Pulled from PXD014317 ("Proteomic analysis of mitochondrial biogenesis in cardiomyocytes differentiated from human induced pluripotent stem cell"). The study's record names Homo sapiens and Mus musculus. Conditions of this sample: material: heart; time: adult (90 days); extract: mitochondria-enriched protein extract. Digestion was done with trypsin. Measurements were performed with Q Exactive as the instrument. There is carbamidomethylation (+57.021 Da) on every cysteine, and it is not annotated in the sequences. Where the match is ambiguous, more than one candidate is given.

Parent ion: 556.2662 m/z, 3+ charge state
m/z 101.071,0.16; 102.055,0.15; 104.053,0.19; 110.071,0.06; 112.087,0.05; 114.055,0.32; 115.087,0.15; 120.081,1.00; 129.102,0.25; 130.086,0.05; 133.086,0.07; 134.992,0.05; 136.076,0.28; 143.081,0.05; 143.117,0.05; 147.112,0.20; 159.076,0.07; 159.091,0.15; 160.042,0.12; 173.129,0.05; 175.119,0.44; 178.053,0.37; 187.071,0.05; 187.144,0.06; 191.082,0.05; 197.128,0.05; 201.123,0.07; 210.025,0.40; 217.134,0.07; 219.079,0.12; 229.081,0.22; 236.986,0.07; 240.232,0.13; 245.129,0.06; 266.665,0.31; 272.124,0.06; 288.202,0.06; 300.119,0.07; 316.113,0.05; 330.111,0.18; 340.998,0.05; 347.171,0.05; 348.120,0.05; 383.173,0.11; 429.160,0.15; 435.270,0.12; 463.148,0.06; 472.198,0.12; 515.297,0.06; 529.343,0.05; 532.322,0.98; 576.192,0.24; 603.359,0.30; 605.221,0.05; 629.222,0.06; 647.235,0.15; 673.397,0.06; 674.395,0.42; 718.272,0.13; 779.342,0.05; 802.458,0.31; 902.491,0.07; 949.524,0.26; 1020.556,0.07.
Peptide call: (ac)-ADAEM(ox)AAFGAAAPFLR
Posterior probability: 99%
Calculated mass: 1665.7821 Da
Error: -3.2 ppm
Intensity explained: 69%
Bond coverage: 14 of 15
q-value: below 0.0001
Organism: Mus musculus
Neutral mass: 1665.777 Da
Stretches of unproven order: G9-A10
Peak labels:
* 175.119 = y(1)
* 288.202 = y(2)
* 435.270 = y(3)
* 532.322 = y(4)
* 266.665 = y(4)^2+
* 603.359 = y(5)
* 674.395 = y(6)
* 802.458 = y(8)
* 949.524 = y(9)
* 1020.556 = y(10)
* 114.055 = b(1)
* 229.081 = b(2)
* 300.119 = b(3)
* 429.160 = b(4)
* 576.192 = b(5)
* 647.235 = b(6)
* 718.272 = b(7)
* 515.297 = y(4)-NH3
* 629.222 = b(6)-H2O
* 272.124 = a(3)
* 115.087 = int(AA-CO)
* 143.081 = int(AA)
* 159.076 = int(DA-CO)
* 187.071 = int(DA)
* 191.082 = int(M(ox)A-CO)
* 217.134 = int(PF-CO)
* 219.079 = int(M(ox)A)
* 245.129 = int(PF)
* 316.113 = int(DAE)
* 330.111 = int(AEM(ox)-H2O)
* 347.171 = int(AAFG)
* 348.120 = int(AEM(ox))
* 463.148 = int(DAEM(ox))
* 102.055 = immonium E
* 104.053 = immonium M
* 112.087 = immonium R-NH3
* 120.081 = immonium F